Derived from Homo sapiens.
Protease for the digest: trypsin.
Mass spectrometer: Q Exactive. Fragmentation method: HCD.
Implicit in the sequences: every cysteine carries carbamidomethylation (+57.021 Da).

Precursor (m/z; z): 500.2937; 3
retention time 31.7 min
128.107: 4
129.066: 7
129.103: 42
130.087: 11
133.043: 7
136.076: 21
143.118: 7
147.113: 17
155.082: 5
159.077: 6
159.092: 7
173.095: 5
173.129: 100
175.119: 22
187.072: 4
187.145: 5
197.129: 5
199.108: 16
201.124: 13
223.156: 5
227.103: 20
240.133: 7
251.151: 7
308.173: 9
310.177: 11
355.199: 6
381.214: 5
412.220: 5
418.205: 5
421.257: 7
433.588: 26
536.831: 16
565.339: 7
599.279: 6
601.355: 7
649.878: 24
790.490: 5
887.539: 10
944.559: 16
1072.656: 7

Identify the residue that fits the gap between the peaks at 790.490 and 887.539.
The gap is 97.049, which matches proline (P), residue mass 97.053.

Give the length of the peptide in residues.
14 residues in total.

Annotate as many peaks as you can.
129.103 y(1)-H2O; 130.087 y(1)-NH3; 136.076 imm Y; 147.113 y(1); 155.082 GP internal; 173.129 a(2); 199.108 PE-CO internal; 201.124 b(2); 227.103 PE internal; 310.177 y(2); 355.199 b(7)^2+; 381.214 y(3); 412.220 PEKG internal; 433.588 y(12)^3+; 536.831 y(10)^2+; 565.339 y(5); 601.355 y(11)^2+; 649.878 y(12)^2+; 790.490 y(7); 887.539 y(8); 944.559 y(9); 1072.656 y(10)

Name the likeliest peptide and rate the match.
#1 SLPEKGPPKALAYK (firm, 99%)